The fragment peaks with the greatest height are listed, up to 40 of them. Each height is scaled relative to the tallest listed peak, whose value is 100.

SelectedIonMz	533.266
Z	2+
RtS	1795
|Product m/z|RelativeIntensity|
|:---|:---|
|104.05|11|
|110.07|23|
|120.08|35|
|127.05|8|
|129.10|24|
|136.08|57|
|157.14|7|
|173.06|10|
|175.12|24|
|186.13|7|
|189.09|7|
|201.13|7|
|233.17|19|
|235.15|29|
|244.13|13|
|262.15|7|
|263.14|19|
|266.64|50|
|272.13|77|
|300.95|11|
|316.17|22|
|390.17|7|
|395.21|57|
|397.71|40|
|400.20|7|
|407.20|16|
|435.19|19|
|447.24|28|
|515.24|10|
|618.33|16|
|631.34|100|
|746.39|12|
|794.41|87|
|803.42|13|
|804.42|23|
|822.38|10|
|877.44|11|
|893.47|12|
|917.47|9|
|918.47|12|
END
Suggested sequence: GDVYVHGYR (confidence 99%)
Theoretical neutral mass: 1064.5039 Da | Intensity explained: 73% | Bond coverage: 6 of 8 | Precursor neutral mass: 1064.517 Da
Peak labels: 631.34: y5 | 794.41: y6 | 272.13: b3 | 395.21: y3 | 136.08: imm(Y) | 266.64: y4^2 | 397.71: y6^2 | 235.15: internal VY-CO | 447.24: y7^2 | 175.12: y1 | 110.07: imm(H) | 316.17: y5^2 | 435.19: b4 | 263.14: internal VY | 407.20: a4 | 244.13: a3 | 893.47: y7 | 515.24: y4-NH3 | 173.06: b2 | 400.20: internal YVH

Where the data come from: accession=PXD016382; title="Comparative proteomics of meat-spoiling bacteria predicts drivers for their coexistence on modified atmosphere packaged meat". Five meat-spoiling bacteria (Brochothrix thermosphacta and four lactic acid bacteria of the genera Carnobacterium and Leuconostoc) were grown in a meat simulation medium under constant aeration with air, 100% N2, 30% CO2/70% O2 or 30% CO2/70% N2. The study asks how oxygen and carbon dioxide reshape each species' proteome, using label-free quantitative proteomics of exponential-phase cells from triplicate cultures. Sample details: material: bacterial cells; medium: meat simulation medium; time: exponential growth phase. Peptides were produced with trypsin as the protease. The measurements used Q Exactive HF-X as the mass spectrometer and HCD for fragmentation.